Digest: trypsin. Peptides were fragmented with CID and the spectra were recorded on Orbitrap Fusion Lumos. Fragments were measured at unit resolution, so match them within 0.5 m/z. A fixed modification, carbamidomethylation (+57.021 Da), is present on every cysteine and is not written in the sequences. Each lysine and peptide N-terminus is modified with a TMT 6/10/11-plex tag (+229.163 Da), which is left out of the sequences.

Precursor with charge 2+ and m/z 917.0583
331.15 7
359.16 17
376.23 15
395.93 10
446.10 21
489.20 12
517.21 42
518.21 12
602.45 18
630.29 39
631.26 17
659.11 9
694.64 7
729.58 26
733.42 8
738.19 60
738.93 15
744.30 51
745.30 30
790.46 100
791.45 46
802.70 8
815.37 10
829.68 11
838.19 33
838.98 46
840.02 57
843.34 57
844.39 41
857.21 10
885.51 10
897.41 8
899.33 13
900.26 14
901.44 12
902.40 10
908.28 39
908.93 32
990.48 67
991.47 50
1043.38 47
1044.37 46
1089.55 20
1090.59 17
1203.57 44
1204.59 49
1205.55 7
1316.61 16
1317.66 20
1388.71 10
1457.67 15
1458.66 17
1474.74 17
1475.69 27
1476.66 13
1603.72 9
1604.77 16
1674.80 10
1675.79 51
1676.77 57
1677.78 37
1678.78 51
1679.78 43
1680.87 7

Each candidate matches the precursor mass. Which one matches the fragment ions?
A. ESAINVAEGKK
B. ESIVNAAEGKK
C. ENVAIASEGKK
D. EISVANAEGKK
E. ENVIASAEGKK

Answer: A, ESAINVAEGKK. The matched b and y ions number 21 for A, 13 for B, 10 for C, 11 for D and 12 for E.

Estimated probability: 99%
Peak labels:
331.15: a1
359.16: b1 or y1-NH3
376.23: y1
446.10: b2
489.20: a3
517.21: b3
518.21: b3 M+1
602.45: y7^2+
630.29: b4
631.26: b4 M+1
659.11: y8^2+
694.64: y9^2+
733.42: y2
738.19: y10^2+
744.30: b5
745.30: b5 M+1
790.46: y3
791.45: y3 M+1
815.37: a6
843.34: b6
897.41: b7-NH3
908.28: prec-H2O^2+
908.93: prec-NH3^2+
990.48: y5
991.47: y5 M+1
1043.38: b8
1089.55: y6
1090.59: y6 M+1
1203.57: y7
1316.61: y8
1457.67: b10
1474.74: y10